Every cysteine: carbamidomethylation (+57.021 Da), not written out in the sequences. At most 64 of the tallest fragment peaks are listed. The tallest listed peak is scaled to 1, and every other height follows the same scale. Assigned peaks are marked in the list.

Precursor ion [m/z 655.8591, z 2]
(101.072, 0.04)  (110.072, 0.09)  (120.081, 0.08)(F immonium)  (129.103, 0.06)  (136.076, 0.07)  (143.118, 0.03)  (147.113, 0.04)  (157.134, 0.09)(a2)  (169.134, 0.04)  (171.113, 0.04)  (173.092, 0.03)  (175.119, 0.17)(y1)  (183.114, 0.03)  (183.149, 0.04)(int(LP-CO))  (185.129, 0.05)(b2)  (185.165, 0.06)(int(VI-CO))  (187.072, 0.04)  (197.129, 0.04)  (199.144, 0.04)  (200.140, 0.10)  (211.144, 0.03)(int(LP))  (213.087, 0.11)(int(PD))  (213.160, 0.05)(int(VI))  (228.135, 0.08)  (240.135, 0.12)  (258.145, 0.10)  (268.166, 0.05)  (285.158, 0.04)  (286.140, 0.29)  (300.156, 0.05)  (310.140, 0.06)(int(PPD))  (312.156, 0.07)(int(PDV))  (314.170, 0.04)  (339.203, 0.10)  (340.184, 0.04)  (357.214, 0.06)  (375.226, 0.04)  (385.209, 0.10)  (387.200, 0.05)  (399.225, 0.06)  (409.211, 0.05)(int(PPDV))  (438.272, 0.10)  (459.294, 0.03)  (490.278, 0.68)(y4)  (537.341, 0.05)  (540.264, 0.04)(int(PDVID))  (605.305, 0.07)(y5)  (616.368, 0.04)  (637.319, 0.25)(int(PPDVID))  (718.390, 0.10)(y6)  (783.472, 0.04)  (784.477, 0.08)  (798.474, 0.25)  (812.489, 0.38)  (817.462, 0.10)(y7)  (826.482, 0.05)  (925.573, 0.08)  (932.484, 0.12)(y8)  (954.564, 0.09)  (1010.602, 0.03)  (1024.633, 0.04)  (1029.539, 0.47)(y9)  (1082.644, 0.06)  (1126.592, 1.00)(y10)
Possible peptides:
1) ALPPDVIDPAFR (confident, 99%)
PTMs: none
Molecular formula: C61H95N15O17
Theoretical neutral mass: 1309.7030 Da
Mass error: +0.5 ppm
Intensity explained: 53%
Bond coverage: 8 of 11
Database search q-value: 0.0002
Species: Streptomyces rimosus

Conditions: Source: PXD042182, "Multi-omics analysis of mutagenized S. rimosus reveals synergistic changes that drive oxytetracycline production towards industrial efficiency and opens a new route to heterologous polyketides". Source organism: Streptomyces rimosus subsp. rimosus. The sample: material: cells. Proteolysis was carried out with trypsin. Acquired on Q Exactive HF. Charge deconvolution was applied to those fragments whose charge was readable.